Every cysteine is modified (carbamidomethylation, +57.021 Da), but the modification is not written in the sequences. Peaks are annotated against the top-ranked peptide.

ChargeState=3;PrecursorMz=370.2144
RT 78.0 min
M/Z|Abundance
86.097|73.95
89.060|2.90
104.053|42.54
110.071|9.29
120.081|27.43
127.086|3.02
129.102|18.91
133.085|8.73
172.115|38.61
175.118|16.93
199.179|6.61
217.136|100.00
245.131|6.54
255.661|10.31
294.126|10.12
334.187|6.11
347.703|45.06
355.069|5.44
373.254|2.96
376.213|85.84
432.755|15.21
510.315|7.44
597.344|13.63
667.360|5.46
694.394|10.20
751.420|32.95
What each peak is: 86.097 -> L/I immonium, 104.053 -> M immonium, 110.071 -> H immonium, 175.118 -> y1, 217.136 -> a2, 245.131 -> b2, 255.661 -> y4^2+, 347.703 -> y6^2+, 373.254 -> y3, 376.213 -> y7^2+, 432.755 -> y8^2+, 510.315 -> y4, 597.344 -> y5, 694.394 -> y6, 751.420 -> y7
Candidates:
1. MIIGPSHVVR (near certain)
Calculated mass: 1107.6223 Da
Mass error: -0.8 ppm
Protein's organism: Pseudomonas putida
Neutral mass: 1107.621 Da
Order not fixed by the main ion series: M1-I2

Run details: In terms of species, the sample is from Pseudomonas putida KT2440. The study asks how loss of the tRNA pseudouridine synthases TruA or RluA changes the proteome of Pseudomonas putida, in relation to an elevated mutation frequency. Wild-type, truA deletion and rluA deletion strains were grown in three independent cultures each to mid-log phase and compared by label-free whole-cell proteomics. Sample details: strain: PaW85 (KT2440 isogenic); material: whole cells; genotype: wild type; medium: M9 glucose + casamino acids; time: mid-log phase. Peptides were produced with trypsin as the protease. Instrument for these spectra: LTQ Orbitrap XL.